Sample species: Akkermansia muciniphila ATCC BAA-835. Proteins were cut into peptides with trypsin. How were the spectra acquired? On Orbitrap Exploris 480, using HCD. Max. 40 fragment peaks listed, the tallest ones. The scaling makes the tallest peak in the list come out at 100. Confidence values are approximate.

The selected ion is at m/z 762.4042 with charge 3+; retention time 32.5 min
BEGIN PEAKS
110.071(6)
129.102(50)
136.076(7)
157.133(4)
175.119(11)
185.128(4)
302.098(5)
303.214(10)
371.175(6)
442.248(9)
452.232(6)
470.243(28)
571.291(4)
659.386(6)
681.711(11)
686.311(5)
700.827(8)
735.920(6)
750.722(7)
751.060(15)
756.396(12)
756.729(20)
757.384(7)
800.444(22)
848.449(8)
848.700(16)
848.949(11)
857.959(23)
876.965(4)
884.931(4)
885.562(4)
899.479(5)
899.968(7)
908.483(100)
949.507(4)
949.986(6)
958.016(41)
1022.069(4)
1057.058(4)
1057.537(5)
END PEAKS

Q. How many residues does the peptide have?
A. Peptide length = 19 residues.

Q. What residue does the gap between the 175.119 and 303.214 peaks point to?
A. Difference 128.095, in line with lysine (K) (residue mass 128.095).

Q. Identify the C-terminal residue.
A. That is arginine (R).

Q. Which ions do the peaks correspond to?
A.
y1 175.119
y2 303.214
b3 371.175
a4 442.248
b4-H2O 452.232
b4 470.243
b5 571.291
y5 659.386
y17+++ 681.711
b12++ 700.827
y12++ 735.920
precursor-H2O+++ 756.396
precursor-NH3+++ 756.729
y13++ 800.444
y14-H2O++ 848.949
y14++ 857.959
y15-H2O++ 899.479
y15-NH3++ 899.968
y15++ 908.483
y16-NH3++ 949.507
y16++ 958.016
y17++ 1022.069

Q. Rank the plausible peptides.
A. (pyro)-QMKVTDETVRNDLINLEKR
Estimated confidence: 0.99